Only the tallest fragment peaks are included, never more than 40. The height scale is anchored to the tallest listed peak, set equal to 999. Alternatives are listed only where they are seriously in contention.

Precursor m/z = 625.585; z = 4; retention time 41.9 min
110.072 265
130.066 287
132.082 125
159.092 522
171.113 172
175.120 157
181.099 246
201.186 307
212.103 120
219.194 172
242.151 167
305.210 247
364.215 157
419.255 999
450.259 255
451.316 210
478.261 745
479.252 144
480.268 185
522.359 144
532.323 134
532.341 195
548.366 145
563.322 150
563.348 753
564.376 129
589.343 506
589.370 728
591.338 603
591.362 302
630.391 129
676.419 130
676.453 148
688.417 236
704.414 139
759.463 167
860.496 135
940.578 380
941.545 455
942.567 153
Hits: {"[+304.2054]-NIGVATPTLQEWTDFK[+304.2054]A": 0.90}
Calculated monoisotopic mass: 2498.3630 Da; Bond coverage: 6 of 16; Order taken from the database: T6-F15, K16-A17
What each peak is: 159.092 -> imm W, 419.255 -> b1, 522.359 -> y2, 532.341 -> b2, 589.370 -> b3, 688.417 -> b4, 759.463 -> b5

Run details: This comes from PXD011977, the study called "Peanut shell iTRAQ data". This one is from Arachis hypogaea. Sample conditions: run type: fraction series; material: shell; extract: high-pH reversed-phase peptide fraction; itraq channels: mixed treatment conditions. The digestion used trypsin. Tandem mass spectra were obtained on TripleTOF 5600.